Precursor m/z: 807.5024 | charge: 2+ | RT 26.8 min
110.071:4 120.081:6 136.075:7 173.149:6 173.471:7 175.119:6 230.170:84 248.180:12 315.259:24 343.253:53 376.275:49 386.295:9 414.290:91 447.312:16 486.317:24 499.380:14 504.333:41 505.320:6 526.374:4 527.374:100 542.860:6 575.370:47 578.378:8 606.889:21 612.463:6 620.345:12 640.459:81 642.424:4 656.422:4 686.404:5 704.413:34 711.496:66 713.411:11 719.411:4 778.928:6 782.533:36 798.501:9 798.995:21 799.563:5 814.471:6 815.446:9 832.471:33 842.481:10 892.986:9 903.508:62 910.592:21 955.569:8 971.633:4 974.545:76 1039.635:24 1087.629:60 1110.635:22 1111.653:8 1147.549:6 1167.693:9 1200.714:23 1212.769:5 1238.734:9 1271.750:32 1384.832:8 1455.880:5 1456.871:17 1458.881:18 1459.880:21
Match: (tmt)-LAILAAQEAGAK(tmt)
Conf.: 99%
Explained intensity: 79%
Bonds covered: 11 of 11
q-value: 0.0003
Species: Chaetomium thermophilum
Precursor neutral mass: 1612.990 Da
Order not shown by the fragments: none
Fragment ions: whole tag (230.170), a1 (315.259), b1 (343.253), y1 (376.275), a2 (386.295), b2 (414.290), y2 (447.312), a3 (499.380), y3 (504.333), b3 (527.374), y4 (575.370), a4 (612.463), b4 (640.459), y5-H2O (686.404), y5 (704.413), b5 (711.496), b6 (782.533), p-H2O++ (798.501), p-NH3++ (798.995), y6-NH3 (815.446), y6 (832.471), y7 (903.508), b7 (910.592), y8 (974.545), b8 (1039.635), y9 (1087.629), b10 (1167.693), y10 (1200.714), b11 (1238.734), y11 (1271.750)

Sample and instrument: The sample comes from Thermochaetoides thermophila. Sample conditions: strain: CGMCC 3.17990; material: mycelium; medium: CCM medium; time: 3 days growth; temperature: 30, 50 and 55 °C mixed in one TMT set; fraction: 17. Digested with trypsin. The measurements used Q Exactive Plus as the mass spectrometer and HCD for fragmentation.